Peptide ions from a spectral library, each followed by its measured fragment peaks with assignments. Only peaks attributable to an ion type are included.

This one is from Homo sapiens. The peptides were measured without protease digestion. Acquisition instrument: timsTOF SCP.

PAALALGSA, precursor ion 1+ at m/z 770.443
353.22	48	b4
400.22	14	y5-H2O
424.26	97	b5
509.35	24	a6
531.32	25	y6
537.34	100	b6
594.35	33	b7
602.36	53	y7
681.40	30	b8
Match probability: 99%